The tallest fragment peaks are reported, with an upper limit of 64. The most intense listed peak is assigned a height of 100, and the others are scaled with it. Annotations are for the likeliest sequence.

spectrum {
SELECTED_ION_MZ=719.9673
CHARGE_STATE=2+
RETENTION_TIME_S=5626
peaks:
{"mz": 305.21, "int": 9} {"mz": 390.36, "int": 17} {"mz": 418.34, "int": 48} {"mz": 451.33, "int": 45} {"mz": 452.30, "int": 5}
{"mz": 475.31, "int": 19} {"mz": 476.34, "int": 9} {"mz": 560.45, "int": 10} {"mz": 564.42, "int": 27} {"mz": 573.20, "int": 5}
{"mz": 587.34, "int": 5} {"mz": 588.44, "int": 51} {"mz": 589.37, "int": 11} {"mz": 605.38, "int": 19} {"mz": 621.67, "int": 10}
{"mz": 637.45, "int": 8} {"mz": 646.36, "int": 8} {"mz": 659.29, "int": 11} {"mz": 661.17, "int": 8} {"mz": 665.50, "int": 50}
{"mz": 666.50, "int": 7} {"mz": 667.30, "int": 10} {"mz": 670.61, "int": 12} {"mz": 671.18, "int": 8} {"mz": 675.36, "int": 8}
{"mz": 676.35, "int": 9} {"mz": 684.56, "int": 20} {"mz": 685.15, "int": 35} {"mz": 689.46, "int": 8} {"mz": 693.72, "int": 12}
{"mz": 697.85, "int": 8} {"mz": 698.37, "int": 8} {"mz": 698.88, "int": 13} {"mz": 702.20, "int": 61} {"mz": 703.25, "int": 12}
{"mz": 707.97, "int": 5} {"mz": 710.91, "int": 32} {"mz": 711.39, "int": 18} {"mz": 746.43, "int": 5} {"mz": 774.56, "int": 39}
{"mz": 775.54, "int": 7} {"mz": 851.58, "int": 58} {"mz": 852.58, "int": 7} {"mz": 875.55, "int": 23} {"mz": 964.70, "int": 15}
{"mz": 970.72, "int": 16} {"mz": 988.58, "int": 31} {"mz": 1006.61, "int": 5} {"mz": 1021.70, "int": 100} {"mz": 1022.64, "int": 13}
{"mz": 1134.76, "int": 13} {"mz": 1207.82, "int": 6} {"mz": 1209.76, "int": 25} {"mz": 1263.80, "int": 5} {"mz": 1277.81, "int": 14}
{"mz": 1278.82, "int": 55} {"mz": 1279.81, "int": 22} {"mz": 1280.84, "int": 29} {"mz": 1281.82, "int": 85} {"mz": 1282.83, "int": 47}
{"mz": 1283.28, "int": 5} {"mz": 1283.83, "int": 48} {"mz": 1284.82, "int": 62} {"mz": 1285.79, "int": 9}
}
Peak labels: y1 +K(tmtpro) = 451.33; y2 +L = 564.42; y3 +T = 665.50; y4 +W = 851.58; y5 +L = 964.70; y6 +G = 1021.70; b1 +(tmtpro)-I = 418.34; b2 +G = 475.31; b3 +L = 588.44; b4 +W = 774.56; b5 +T = 875.55; b6 +L = 988.58; b6-H2O = 970.72; a1 = 390.36; a3 = 560.45; a4 = 746.43; p-H2O++ = 710.91; y1 isotope = 452.30; b3 isotope = 589.37; y3 isotope = 666.50; b4 isotope = 775.54; y4 isotope = 852.58; y6 isotope = 1022.64
Call: (tmtpro)-IGLWTLK(tmtpro), 0.99
Molecular formula: C57[13C]14H117N11[15N]4O15 | Calculated monoisotopic mass: 1437.9205 Da | Error: -0.3 ppm | Backbone bonds with an ion: 6 of 6 | Protein: non-specific serine/threonine protein kinase (KY5_4864, A0A291QE35) | Observed mass: 1437.920 Da

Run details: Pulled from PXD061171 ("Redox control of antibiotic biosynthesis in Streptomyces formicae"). This sample is of Streptomyces formicae origin. Experimental condition: material: whole-cell biomass; medium: SFM agar; time: 5 days growth. Cleaved with trypsin. The spectra come from Orbitrap Eclipse, and fragmentation was by CID. The fragment scans are low resolution (about ±0.5 m/z).